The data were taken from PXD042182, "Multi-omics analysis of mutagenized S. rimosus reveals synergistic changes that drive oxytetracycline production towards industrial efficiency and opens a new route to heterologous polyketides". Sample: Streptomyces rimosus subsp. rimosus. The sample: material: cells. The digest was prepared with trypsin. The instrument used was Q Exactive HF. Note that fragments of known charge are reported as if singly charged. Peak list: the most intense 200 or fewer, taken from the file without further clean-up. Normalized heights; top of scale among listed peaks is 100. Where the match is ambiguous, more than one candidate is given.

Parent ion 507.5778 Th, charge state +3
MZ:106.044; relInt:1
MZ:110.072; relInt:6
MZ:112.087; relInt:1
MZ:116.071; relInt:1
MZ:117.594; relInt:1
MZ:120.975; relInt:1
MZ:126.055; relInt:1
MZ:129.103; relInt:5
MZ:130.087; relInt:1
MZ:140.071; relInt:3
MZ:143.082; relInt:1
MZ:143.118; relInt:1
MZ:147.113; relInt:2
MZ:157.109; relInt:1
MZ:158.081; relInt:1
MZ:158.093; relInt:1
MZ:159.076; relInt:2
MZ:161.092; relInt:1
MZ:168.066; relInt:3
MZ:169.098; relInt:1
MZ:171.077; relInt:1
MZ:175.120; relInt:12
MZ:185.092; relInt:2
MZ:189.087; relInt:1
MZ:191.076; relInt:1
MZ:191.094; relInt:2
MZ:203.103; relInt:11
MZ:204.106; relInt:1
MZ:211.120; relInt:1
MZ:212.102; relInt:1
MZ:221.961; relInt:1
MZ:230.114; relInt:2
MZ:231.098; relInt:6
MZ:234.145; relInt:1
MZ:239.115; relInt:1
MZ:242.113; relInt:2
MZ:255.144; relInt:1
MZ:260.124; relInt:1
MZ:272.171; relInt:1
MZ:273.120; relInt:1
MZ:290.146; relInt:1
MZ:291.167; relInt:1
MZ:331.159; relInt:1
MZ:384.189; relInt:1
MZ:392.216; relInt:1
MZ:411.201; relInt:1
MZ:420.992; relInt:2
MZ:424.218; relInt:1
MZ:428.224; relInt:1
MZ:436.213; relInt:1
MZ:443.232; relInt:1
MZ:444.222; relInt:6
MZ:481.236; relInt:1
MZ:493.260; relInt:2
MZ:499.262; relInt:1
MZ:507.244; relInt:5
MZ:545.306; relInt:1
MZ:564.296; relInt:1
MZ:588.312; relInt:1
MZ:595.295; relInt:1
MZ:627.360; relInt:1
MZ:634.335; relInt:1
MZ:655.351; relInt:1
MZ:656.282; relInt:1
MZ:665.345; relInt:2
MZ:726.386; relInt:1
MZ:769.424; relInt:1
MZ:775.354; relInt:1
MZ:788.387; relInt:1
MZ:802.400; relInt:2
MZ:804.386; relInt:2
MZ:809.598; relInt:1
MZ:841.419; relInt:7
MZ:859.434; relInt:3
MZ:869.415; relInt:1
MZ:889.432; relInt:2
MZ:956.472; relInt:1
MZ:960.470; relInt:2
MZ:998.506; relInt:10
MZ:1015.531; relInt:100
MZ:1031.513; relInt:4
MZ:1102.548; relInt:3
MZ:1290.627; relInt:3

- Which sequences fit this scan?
  TETSAAASHTATTGSK
Probability correct: 0.99

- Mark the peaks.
  y1 = 147.113 | y2 = 234.145 | y3 = 291.167 | y4 = 392.216 | y5 = 493.260 | y6 = 564.296 | y7 = 665.345 | y8 = 802.400 | y9 = 889.432 | y10 = 960.470 | y11 = 1031.513 | y12 = 1102.548 | y13++ = 595.295 | y14 = 1290.627 | b2 = 231.098 | y1-H2O = 129.103 | y1-NH3 = 130.087 | y9-H2O++ = 436.213 | a2 = 203.103 | internal-SAA-H2O = 212.102 | internal-SAA = 230.114 | internal-TSA-H2O = 242.113 | internal-TSA = 260.124 | internal-TSAA = 331.159 | internal-HTAT = 411.201 | H immonium = 110.072 | a2 isotope = 204.106

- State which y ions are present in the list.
  y1, y2, y3, y4, y5, y6, y7, y8, y9, y10, y11, y12, y13 and y14.

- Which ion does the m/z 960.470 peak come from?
  The ion at m/z 960.470 is y10, corresponding to the last 10 residues (ASHTATTGSK), charge 1+.

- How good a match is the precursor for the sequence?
  A theoretical m/z of 507.5778 puts the error at +0.1 ppm.

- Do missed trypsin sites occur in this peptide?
  No missed cleavages.